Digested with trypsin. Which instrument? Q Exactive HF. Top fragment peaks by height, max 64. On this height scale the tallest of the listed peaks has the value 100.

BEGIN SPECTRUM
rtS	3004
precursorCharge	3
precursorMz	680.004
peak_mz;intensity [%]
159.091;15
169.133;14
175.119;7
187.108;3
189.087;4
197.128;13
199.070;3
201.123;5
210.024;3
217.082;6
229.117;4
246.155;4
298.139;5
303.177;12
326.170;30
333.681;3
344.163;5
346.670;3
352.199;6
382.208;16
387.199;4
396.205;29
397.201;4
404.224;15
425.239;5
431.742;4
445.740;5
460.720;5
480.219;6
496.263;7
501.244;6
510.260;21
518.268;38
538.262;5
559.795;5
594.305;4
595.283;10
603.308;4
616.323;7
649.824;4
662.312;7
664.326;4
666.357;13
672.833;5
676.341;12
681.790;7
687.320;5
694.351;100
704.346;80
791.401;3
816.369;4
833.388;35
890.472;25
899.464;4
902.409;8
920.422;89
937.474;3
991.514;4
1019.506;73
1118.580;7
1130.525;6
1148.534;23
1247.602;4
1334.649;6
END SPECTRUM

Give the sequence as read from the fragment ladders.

Since the precursor at m/z 680.004 has charge 3+, its neutral mass is 2036.990 Da.

y ladder as read from the C-terminus, with water plus a proton (19.018) as the base:
y1 175.119: +156.101 = R
y2 246.155: +71.036 = A
y3 303.177: +57.022 = G
y4 404.224: +101.047 = T
y5 518.268: +114.044 = N
y6 704.346: +186.078 = W
y7 833.388: +129.042 = E
y8 920.422: +87.034 = S
y10 1148.534: +228.112 = a gap, perhaps D + L/I, or E + V, or M + P
y11 1247.602: +99.068 = V
Final y -> MH+: 790.40 = a stretch of undetermined residues

b ions: N-terminus first, starting mass one proton (1.007):
b? 352.199: +351.192 = a stretch of undetermined residues
b? 538.262: +186.063 = a gap, perhaps W, or A + D, or E + G
b? 595.283: +57.021 = G
b? 694.351: +99.068 = V
b? 791.401: +97.050 = P
b? 890.472: +99.071 = V
b? 1019.506: +129.034 = E
b? 1118.580: +99.074 = V
b? 1334.649: +216.069 = a gap, perhaps D + T, or E + S

What the steps support is <351.192><186.063>GVPVEVSEWNTGAR; they leave the rest open.

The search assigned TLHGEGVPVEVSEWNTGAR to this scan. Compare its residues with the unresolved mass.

TLH accounts for the 351.192 gap (calc. 351.191).
GE accounts for the 186.063 gap (calc. 186.064).
Peptide mass: 2036.992 Da (calculated).

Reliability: 99%
Marked peaks: 159.091 is immonium W, 175.119 is y1, 187.108 is internal VS, 189.087 is internal SE-CO, 197.128 is b2-H2O, 199.070 is internal SE-H2O, 201.123 is internal VE-CO, 217.082 is internal SE, 229.117 is internal VE, 246.155 is y2, 303.177 is y3, 326.170 is internal PVE, 344.163 is y6-NH3^2, 352.199 is b3, 387.199 is y4-NH3, 396.205 is b8^2, 404.224 is y4, 425.239 is internal VPVE, 445.740 is b9^2, 501.244 is y5-NH3, 510.260 is b10^2, 518.268 is y5, 538.262 is b5, 559.795 is b11^2, 594.305 is b12-H2O^2, 595.283 is b6, 603.308 is b12^2, 666.357 is a7, 672.833 is y12^2, 676.341 is b7-H2O, 687.320 is y6-NH3, 694.351 is b7, 704.346 is y6, 791.401 is b8, 816.369 is y7-NH3, 833.388 is y7, 890.472 is b9, 902.409 is y8-H2O, 920.422 is y8, 991.514 is a10, 1019.506 is b10, 1118.580 is b11, 1130.525 is y10-H2O, 1148.534 is y10, 1247.602 is y11, 1334.649 is b13